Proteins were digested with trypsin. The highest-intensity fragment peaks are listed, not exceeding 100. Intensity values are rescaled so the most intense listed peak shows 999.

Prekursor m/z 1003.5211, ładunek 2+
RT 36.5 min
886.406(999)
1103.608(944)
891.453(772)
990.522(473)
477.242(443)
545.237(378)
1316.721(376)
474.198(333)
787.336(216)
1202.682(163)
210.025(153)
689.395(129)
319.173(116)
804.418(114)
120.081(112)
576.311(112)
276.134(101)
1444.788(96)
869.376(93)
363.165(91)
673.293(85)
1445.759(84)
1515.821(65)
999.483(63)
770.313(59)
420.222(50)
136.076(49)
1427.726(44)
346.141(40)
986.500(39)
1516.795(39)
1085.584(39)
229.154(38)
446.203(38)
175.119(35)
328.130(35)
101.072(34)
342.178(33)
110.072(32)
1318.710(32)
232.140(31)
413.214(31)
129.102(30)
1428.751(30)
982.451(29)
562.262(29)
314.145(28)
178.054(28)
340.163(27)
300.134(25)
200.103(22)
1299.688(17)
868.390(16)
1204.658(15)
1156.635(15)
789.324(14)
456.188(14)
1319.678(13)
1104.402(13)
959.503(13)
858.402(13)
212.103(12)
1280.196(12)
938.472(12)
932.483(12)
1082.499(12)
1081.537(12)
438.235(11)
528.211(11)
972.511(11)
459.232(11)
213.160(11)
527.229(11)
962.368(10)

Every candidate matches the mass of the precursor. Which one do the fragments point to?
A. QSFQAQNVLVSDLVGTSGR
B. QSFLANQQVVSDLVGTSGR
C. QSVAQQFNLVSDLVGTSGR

Select A (QSFQAQNVLVSDLVGTSGR). Matches (b and y ions) = 17 for A, 11 for B and 11 for C.

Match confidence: almost certain
Explained peaks: y1 at 175.12 | y2 at 232.14 | y3 at 319.17 | y4 at 420.22 | y5 at 477.24 | y6 at 576.31 | y7 at 689.40 | y8 at 804.42 | y9 at 891.45 | y10 at 990.52 | y11 at 1103.61 | y12 at 1202.68 | y13 at 1316.72 | y14 at 1444.79 | y15 at 1515.82 | b3 at 363.17 | b5 at 562.26 | y5-H2O at 459.23 | y10-H2O at 972.51 | y13-NH3 at 1299.69 | b3-NH3 at 346.14 | b4-NH3 at 474.20 | b5-NH3 at 545.24 | b6-NH3 at 673.29 | b7-NH3 at 787.34 | b8-NH3 at 886.41 | b9-NH3 at 999.48 | a1 at 101.07 | internal-QA at 200.10 | internal-VL at 213.16 | internal-FQ at 276.13 | internal-AQN at 314.15 | internal-QNV at 342.18 | internal-AQNV at 413.21 | imm(F) at 120.08